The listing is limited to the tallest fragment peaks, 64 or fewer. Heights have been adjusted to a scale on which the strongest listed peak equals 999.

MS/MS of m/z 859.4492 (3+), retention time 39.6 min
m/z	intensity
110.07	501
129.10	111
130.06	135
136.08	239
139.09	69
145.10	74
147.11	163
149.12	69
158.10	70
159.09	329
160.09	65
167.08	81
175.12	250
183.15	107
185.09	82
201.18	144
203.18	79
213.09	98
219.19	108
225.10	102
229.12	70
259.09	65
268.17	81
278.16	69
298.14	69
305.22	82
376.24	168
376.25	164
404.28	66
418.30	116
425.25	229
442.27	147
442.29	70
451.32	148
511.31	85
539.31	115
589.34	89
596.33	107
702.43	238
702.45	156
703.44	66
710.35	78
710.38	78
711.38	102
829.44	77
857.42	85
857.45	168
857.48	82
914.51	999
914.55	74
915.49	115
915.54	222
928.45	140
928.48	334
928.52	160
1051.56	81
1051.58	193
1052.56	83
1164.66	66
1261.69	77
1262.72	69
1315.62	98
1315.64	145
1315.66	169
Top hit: [+304.2054]-AYGNFAWSNPLHPDIFPGLR (almost certain, 99%)
Elemental formula: C115[13C]7H174N31[15N]O30 | Calculated monoisotopic mass: 2575.3279 Da | Precursor error: -0.8 ppm | Share of listed intensity explained: 55% | Protein match: sphinganine-1-phosphate aldolase (SGPL1, A0ABI7XME8) | Species: Felis catus | Residues whose order the peaks leave open: W7-N9, P13-D14, P17-L19
Fragment annotation: Imm-H = 110.07, Imm-Y = 136.08, Imm-W = 159.09, Imm-W 13C = 160.09, y1 = 175.12, PD-CO internal = 185.09, PD internal = 213.09, DI internal = 229.12, PGL internal = 268.17, b1 = 376.25, y4-NH3 = 425.25, y4 = 442.27, a2 = 511.31, b2 = 539.31, y5 = 589.34, b3 = 596.33, y6 = 702.43, b4 = 710.38, b5 = 857.45, y8 = 914.51, b6 = 928.48, y9 = 1051.56, y9 13C = 1052.56, y10 = 1164.66, y11 = 1261.69, b9 = 1315.64

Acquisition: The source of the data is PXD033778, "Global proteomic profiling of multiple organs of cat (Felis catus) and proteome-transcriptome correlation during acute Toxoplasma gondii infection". The sample material stems from Felis catus. Experimental condition: time: 7 days post-infection. Proteins were proteolysed with trypsin. MS used: TripleTOF 5600.